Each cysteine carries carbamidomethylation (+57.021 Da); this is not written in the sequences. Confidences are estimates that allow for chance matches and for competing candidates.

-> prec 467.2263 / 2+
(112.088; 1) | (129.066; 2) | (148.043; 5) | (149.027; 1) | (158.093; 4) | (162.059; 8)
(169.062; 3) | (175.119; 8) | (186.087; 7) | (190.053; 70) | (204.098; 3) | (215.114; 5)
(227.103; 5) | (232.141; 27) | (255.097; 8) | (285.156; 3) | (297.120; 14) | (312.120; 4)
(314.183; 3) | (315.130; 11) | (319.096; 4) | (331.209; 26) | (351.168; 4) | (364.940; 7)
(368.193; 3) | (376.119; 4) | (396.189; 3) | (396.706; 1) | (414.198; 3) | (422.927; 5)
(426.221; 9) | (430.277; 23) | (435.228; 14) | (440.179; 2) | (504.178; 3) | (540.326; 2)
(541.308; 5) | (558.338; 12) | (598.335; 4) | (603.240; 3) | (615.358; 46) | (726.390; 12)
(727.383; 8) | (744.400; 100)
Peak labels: 175.119 y_1+ | 232.141 y_2+ | 331.209 y_3+ | 430.277 y_4+ | 558.338 y_5+ | 615.358 y_6+ | 744.400 y_7+ | 190.053 b_1+ | 319.096 b_2+ | 376.119 b_3+ | 504.178 b_4+ | 603.240 b_5+ | 158.093 y_1-NH3+ | 215.114 y_2-NH3+ | 314.183 y_3-NH3+ | 541.308 y_5-NH3+ | 598.335 y_6-NH3+ | 726.390 y_7-H2O+ | 255.097 b_2-CH4SO+ | 312.120 b_3-CH4SO+ | 440.179 b_4-CH4SO+ | 162.059 a_1+ | 435.228 p-CH4SO++ | 186.087 internal-GQ | 285.156 internal-GQV | 297.120 internal-EGQ-H2O | 315.130 internal-EGQ | 414.198 internal-EGQV | 112.088 immonium R-NH3
Best hit: (ac)-M(ox)EGQVVGR [almost certain]
Calculated mass: 932.4386 Da; Precursor error: -0.6 ppm; Backbone bonds with an ion: 7 of 7; Measured neutral mass: 932.438 Da; Residues whose order the peaks leave open: none

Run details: The sample material stems from Homo sapiens. Proteins were cut into peptides with trypsin. The peptide ions were fragmented by HCD.